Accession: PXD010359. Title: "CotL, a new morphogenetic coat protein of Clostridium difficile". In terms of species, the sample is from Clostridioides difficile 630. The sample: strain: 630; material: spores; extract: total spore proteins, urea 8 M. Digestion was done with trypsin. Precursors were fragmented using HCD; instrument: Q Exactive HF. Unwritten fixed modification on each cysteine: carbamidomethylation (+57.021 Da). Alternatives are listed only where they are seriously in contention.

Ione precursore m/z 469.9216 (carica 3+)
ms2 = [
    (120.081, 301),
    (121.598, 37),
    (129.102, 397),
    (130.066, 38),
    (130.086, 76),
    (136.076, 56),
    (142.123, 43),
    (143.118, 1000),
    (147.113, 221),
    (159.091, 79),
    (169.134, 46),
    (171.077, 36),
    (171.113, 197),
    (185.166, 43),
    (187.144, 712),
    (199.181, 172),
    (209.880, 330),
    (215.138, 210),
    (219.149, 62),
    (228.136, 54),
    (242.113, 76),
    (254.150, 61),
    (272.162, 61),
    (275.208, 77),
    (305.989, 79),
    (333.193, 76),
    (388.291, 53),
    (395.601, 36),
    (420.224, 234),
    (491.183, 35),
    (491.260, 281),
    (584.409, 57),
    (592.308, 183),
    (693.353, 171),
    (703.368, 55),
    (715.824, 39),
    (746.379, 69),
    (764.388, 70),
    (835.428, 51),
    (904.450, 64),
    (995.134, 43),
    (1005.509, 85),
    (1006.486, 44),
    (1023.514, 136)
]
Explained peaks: a2 at 143.118; int(IT-28) at 187.144; y1-18 at 129.102; y4 at 491.260; y3 at 420.224; y1 at 147.113; int(IT) at 215.138; b2 at 171.113; y5 at 592.308; y6 at 693.353; y10 at 1023.514; y10-18 at 1005.509; imm W at 159.091; y1-17 at 130.086; y2 at 333.193; y7 at 764.388; y7-18 at 746.379; y9-18 at 904.450; b3 at 272.162; b3-18 at 254.150; y8 at 835.428; y10-17 at 1006.486
Leading candidate: GITITSAATTASWK
Assignment confidence: very strong, 99%
Elemental formula: C62H102N16O21; Precursor error: +1.7 ppm; Explained intensity: 72%; Bonds covered: 11 of 13; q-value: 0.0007; From protein: Elongation factor G (fusA, Q18CF4); Taxon: Clostridioides difficile; Stretches of unproven order: G1-I2, T5-S6